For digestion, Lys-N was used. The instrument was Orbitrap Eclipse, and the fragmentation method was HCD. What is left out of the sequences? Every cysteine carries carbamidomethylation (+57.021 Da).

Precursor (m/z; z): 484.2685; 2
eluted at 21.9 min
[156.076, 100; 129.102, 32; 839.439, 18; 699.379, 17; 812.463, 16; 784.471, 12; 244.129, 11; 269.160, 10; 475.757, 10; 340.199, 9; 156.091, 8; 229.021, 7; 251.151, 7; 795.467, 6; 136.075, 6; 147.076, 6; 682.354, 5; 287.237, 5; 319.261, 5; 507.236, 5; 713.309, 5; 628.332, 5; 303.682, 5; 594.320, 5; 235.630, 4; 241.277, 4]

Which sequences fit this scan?
KGQNSLALH, 0.99

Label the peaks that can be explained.
156.076 (y1), 269.160 (y2), 340.199 (y3), 839.439 (y8), 628.332 (b6), 699.379 (b7), 812.463 (b8), 251.151 (y2-H2O), 682.354 (b7-NH3), 784.471 (a8), 475.757 (p-NH3^2)

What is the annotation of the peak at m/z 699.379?
m/z 699.379 is due to b7, that is, the first 7 residues (KGQNSLA), charge 1+.